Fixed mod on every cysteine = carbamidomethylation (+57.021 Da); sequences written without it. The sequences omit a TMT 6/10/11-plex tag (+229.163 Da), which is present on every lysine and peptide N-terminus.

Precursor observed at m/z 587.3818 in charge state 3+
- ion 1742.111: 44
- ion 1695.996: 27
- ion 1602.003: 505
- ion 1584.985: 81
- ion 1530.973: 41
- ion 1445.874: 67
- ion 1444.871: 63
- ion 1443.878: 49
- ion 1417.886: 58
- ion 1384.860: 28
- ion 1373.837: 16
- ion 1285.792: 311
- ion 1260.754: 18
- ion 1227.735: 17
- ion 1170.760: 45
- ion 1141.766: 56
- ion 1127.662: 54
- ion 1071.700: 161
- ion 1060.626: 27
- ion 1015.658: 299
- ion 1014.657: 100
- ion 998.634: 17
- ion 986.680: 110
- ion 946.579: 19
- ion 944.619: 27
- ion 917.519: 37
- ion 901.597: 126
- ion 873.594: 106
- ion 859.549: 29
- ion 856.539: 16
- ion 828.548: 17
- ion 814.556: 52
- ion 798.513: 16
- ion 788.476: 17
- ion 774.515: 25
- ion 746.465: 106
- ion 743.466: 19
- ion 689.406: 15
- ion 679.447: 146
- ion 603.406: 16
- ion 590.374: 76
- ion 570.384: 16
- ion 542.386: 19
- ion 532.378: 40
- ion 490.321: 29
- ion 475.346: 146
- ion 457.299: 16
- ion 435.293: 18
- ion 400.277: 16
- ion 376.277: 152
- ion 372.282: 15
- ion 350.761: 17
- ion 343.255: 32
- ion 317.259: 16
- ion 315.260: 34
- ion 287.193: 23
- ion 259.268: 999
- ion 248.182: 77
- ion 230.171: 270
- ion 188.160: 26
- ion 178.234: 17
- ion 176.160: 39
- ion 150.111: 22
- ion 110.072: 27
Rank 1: LKNSLGVDVK (confidence 99%)
Mods: only the fixed ones | Formula: C71[13C]12H145N16[15N]3O21 | Calculated monoisotopic mass: 1759.1176 Da | Share of listed intensity explained: 35% | Bond coverage: 9 of 9 | Precursor neutral mass: 1759.124 Da | Residues the ladder does not order: none
Peak assignments: 376.277 (y1) | 475.346 (y2) | 590.374 (y3) | 746.465 (y5) | 859.549 (y6) | 946.579 (y7) | 1060.626 (y8) | 1417.886 (y9) | 343.255 (b1) | 350.761 (b2++) | 814.556 (b3) | 901.597 (b4) | 1071.700 (b6) | 1170.760 (b7) | 1285.792 (b8) | 1384.860 (b9) | 315.260 (a1) | 873.594 (a4) | 230.171 (cleaved tag)

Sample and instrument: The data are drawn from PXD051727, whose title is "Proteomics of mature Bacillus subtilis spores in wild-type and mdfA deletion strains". The sample derives from Bacillus subtilis PY79. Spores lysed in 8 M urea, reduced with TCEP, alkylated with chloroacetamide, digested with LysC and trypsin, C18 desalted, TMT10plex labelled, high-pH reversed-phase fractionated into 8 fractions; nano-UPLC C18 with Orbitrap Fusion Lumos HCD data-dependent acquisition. Recorded for this sample: strain: PY79; material: mature spores; extract: high pH reversed-phase peptide fraction; fraction: 7. Enzymatic digestion was performed using trypsin.